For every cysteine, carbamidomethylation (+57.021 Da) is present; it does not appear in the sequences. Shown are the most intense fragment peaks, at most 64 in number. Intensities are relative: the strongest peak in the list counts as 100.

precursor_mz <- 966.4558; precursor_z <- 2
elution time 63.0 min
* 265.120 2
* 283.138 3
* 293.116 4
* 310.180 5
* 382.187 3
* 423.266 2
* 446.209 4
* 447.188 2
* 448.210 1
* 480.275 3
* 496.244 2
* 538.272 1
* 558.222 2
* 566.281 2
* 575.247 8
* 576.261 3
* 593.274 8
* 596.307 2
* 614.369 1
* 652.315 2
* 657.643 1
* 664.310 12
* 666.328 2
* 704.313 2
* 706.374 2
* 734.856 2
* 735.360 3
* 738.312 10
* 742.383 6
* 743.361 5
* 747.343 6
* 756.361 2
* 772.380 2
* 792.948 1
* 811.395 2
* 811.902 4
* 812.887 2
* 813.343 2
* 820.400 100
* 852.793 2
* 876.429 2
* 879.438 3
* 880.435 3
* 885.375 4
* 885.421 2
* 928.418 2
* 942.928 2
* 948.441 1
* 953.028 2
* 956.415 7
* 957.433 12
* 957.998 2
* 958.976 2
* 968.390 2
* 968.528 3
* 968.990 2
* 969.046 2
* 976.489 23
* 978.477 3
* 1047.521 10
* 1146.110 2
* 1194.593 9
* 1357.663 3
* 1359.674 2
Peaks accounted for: y2 (310.180), y3 (423.266), y4 (480.275), y6 (742.383), y7 (879.438), y8 (976.489), y9 (1047.521), y10 (1194.593), y11 (1357.663), y12^2+ (743.361), y14^2+ (820.400), b2 (293.116), b4 (447.188), b5 (575.247), b6 (738.312), b7 (885.375), b8 (956.415), y12-NH3^2+ (734.856), y14-H2O^2+ (811.395), b5-NH3 (558.222), a2 (265.120), a8 (928.418), internal PGQ (283.138), internal PHF (382.187), internal PGQYF (593.274), internal PGQYFA (664.310), y12-NH3^2+ iso1 (735.360), y14-H2O^2+ iso1 (811.902), y7 iso1 (880.435)
Peptide: YEPGQYFAPHFDGIYK, 0.99
Formula: C94H122N20O25; Monoisotopic mass: 1930.8890 Da; Error: +4.2 ppm; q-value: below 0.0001; Neutral mass: 1930.897 Da

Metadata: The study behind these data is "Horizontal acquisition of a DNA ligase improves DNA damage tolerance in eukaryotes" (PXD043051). Sample: Adineta vaga. Experimental condition: material: whole animal soluble protein extract. Digestion: trypsin. Acquisition instrument: timsTOF Pro.